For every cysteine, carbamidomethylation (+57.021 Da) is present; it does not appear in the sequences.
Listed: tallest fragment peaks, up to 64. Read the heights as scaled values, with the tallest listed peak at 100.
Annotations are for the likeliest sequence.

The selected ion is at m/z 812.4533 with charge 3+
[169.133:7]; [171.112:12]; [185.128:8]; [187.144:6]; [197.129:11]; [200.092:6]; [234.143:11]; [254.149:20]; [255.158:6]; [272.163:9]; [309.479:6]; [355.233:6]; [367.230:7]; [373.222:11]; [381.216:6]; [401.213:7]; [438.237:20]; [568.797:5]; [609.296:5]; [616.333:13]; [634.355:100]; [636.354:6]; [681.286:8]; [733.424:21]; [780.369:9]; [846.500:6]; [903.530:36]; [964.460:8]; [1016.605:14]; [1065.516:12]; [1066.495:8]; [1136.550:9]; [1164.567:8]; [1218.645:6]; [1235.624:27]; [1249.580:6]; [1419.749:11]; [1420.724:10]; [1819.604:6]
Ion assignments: 234.143 y2 +SK; 381.216 y3 +F; 438.237 y4 +G; 634.355 y6 +PV; 733.424 y7 +V; 846.500 y8 +I; 903.530 y9 +G; 1016.605 y10 +L; 171.112 b2 +VA; 272.163 b3 +T; 1065.516 b10; 1164.567 b11 +V; 1235.624 b12 +A; 1419.749 b14 +LA; 616.333 y6-18; 254.149 b3-18; 367.230 b4-18; 609.296 b12-18^2+; 169.133 int VP-28; 185.128 int IA; 197.129 int VP; 355.233 int VALA
Likeliest peptide: VATIAWGNHDVALALGIVPVGFSK 0.99
PTMs: none; Formula: C114H179N29O30; Calculated mass: 2434.3373 Da; Precursor mass error: +0.3 ppm; Intensity explained: 75%; Cleavages seen: 13 of 23; From protein: Iron-compound ABC transporter, iron compound-binding protein (SP_1032, A0A0H2UPT5); Protein positions: 58-81; Organism: Streptococcus pneumoniae; Precursor neutral mass: 2434.338 Da

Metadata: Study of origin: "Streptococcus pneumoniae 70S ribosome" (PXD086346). Source species: Streptococcus pneumoniae TIGR4. The study checks for ribosomal protein bL27 and its N-terminal processing in purified 70S ribosomes of Streptococcus pneumoniae. Ribosomes from wild-type TIGR4 are compared with those from a TIGR4 mutant lacking the Prp protease, one run each. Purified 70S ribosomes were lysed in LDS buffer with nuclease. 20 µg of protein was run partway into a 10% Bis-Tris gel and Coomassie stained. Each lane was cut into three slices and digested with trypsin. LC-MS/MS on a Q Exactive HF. Conditions of this sample: strain: TIGR4; material: purified 70S ribosome; genotype: wild type; extract: in-gel trypsin digest, three gel slices. Proteins were digested with trypsin. The experiment used Q Exactive HF as its mass spectrometer.